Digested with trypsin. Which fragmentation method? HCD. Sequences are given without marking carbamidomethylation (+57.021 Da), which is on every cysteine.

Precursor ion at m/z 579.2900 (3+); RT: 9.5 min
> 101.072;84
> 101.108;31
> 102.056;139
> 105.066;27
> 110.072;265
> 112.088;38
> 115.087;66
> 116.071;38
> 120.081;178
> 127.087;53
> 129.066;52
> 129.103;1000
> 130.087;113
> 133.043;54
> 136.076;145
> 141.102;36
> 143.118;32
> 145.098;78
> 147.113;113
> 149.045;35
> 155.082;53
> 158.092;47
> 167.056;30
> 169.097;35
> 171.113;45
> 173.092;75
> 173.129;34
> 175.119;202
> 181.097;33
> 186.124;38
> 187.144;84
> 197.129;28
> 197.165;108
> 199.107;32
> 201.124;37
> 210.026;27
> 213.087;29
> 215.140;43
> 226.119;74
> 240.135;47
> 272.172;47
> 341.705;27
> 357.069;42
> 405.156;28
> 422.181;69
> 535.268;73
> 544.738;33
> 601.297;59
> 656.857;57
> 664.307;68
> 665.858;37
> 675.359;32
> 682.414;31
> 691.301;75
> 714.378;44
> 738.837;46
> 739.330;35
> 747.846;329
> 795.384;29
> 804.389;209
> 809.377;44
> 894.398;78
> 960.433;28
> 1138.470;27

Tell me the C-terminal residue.
R = arginine.

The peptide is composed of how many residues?
Residue count: 14.

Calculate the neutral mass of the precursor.
(m/z − 1.00728) × 3 = 1734.848 Da.

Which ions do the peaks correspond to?
  101.108 a1
  102.056 imm E
  112.088 imm R-NH3
  133.043 imm C(cam)
  158.092 y1-NH3
  175.119 y1
  405.156 y3-NH3
  422.181 y3
  535.268 y4
  664.307 y5
  691.301 y11²⁺
  738.837 y12-H2O²⁺
  739.330 y12-NH3²⁺
  747.846 y12²⁺
  795.384 y13-H2O²⁺
  804.389 y13²⁺
  894.398 y7
  1138.470 y9

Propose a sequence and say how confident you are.
KILSREDTEEISCR
Assignment confidence: 0.90
Alternative assignments: none found

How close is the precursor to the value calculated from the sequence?
The m/z should be 579.2930 in theory, so the error is -5.1 ppm.

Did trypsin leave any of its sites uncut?
2 in total, after K1 and R5.

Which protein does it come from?
B-cell lymphoma/leukemia 10 (BCL10, O95999), residues 45 to 58.

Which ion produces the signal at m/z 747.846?
The annotation at m/z 747.846 is y12²⁺, which stands for the last 12 residues (LSREDTEEISCR), charge 2+.